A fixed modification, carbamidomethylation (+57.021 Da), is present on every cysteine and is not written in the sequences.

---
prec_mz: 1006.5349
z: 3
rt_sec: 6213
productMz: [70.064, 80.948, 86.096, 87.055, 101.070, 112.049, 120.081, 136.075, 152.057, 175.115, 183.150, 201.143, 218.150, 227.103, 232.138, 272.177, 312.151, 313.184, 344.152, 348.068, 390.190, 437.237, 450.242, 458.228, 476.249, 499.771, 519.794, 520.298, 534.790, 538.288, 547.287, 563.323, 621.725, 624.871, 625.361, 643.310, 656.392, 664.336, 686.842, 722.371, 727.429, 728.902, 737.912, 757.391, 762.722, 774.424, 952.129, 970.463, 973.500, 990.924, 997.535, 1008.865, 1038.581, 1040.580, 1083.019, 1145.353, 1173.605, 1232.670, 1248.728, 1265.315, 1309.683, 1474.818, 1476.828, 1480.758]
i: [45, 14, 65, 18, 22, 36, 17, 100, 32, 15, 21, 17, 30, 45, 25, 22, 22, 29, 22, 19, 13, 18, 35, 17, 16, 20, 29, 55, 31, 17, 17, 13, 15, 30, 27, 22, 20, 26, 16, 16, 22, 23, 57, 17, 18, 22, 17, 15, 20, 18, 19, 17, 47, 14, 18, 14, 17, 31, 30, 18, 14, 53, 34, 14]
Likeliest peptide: WIDEVLQIALQYAPEPLPDVAPEIVAK (prob. 90%)
Modifications: none
Monoisotopic mass: 3016.6161 Da
Precursor mass error: -11.0 ppm
Explained intensity: 41%
Cleavages seen: 8 of 26
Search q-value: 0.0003
Protein: Lon protease (lon, A0ABR6V819)
Residues: 757-783
Stretches of unproven order: W1-V5, L6-I8, A9-A13, P14-E15, P16-L17, P18-V20, P22-V25, A26-K27
Fragment ions: imm P 70.06; imm L/I 86.10; imm Q 101.07; imm Y 136.08; y2 218.15; a2 272.18; PEPL internal 437.24; ALQY internal 476.25; y10^2+ 519.79; y12^2+ 624.87; b5 643.31; y6 656.39; y7 727.43; y14-H2O^2+ 728.90; y14^2+ 737.91; b8 997.54; y10 1038.58; y12 1248.73; y14 1474.82

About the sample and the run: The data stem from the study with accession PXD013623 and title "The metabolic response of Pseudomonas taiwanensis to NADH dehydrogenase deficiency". The sample is from Pseudomonas taiwanensis. Sample details: strain: VLB120; material: cells. The protease used was trypsin. The mass spectrometer used for acquisition was 6550 iFunnel Q-TOF LC/MS.